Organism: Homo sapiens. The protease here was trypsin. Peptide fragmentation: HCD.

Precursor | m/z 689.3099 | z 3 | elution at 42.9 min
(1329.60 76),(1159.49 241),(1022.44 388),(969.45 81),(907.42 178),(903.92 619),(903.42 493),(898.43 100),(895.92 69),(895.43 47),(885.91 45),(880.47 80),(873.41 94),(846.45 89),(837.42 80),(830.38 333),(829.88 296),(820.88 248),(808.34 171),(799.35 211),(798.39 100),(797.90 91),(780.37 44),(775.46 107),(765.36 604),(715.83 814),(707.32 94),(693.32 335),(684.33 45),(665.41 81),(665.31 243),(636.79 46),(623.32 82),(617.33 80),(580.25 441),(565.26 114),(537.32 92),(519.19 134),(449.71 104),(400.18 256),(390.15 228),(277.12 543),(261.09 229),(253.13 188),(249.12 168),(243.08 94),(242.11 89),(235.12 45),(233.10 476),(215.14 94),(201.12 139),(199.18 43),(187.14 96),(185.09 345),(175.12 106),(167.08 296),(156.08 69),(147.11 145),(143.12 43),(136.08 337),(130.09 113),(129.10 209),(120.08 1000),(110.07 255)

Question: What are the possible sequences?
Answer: EMFEVTGLHDVDQGWM[+15.9949]R [99%]

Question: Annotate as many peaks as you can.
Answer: immonium H = 110.07 | immonium F = 120.08 | y1 = 175.12 | internal VT = 201.12 | a2 = 233.10 | b2-H2O = 243.08 | internal FE-CO = 249.12 | b2 = 261.09 | internal FE = 277.12 | b3-H2O = 390.15 | b4-H2O = 519.19 | y4 = 565.26 | y10++ = 636.79 | y11++ = 665.31 | y5 = 693.32 | y12-NH3++ = 707.32 | y12++ = 715.83 | y13++ = 765.36 | y6 = 808.34 | y14-H2O++ = 820.88 | y14++ = 829.88 | y14++ isotope = 830.38 | y15++ = 903.42 | y15++ isotope = 903.92 | b8 = 907.42 | y8 = 1022.44 | y11 = 1329.60

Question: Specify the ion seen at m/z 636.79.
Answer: The peak at m/z 636.79 is assigned to y10++, which represents the last 10 residues (LHDVDQGWMR), charge 2+.